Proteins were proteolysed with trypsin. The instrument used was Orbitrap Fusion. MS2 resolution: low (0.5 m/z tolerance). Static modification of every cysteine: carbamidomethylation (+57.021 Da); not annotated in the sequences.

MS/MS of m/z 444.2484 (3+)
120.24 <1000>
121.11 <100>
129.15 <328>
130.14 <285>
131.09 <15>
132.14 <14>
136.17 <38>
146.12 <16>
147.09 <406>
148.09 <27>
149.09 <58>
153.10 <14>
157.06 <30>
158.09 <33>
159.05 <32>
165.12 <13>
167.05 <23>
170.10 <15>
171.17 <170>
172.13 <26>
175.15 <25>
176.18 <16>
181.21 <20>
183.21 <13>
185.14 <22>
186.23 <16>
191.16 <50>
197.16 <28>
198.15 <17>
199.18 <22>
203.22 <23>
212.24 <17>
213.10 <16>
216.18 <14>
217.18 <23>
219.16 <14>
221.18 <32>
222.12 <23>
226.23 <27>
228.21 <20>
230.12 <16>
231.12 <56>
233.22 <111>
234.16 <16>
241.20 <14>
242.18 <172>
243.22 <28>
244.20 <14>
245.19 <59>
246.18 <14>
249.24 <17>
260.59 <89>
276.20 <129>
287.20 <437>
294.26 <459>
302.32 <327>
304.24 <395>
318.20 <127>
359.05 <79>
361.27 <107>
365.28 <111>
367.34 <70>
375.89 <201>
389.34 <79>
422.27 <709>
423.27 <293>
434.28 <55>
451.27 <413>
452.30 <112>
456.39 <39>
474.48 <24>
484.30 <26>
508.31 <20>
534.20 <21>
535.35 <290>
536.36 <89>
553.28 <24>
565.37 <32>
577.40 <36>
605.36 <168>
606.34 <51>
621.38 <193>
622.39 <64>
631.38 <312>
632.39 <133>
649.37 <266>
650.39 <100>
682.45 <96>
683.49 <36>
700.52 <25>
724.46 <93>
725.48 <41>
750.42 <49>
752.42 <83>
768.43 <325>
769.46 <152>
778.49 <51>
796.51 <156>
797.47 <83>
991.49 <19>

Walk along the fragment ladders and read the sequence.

The neutral mass calculated from the precursor m/z 444.2484 and charge 3+ is 1329.723 Da.

For the y series, read from the C-terminus and start from water plus a proton (19.018):
y1 147.09: +128.07 = K/Q
y2 294.26: +147.17 = F
y3 365.28: +71.02 = A
y4 422.27: +56.99 = G
y5 535.35: +113.08 = L/I
y6 682.45: +147.10 = F
From the last y ion to the whole peptide (MH+): 648.28 = a gap (residues unknown)

b series from the N-terminal end, starting value H+ (1.007):
b2 304.24: +303.23 = a gap consistent with F + R, or M(+15.99) + R
b3 451.27: +147.03 = F
b5 649.37: +198.10 = a gap consistent with P + T, or V + V
b6 796.51: +147.14 = F

So far the sequence reads (303.23 Da)F(198.10 Da)FLGAF(K/Q), with masses in place of the unread parts. I and L are not distinguished.

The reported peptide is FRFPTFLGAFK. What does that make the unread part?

- FR: calculated 303.170, observed 303.23
- PT: calculated 198.100, observed 198.10
Its calculated mass is 1329.723 Da, and the precursor gives 1329.723.

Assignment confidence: confident, 98%
Fragment matches: immonium F at 120.24, y1-H2O at 129.15, y1 at 147.09, b3^2+ at 226.23, a2 or y2-H2O at 276.20, b2-NH3 at 287.20, y2 at 294.26, b2 at 304.24, y3 at 365.28, y4 at 422.27, b3-NH3 at 434.28, b3 at 451.27, b3 isotope at 452.30, y5 at 535.35, y5 isotope at 536.36, b5-H2O at 631.38, b5-H2O isotope at 632.39, b5 at 649.37, b5 isotope at 650.39, y6 at 682.45, y6 isotope at 683.49, b6 at 796.51, b6 isotope at 797.47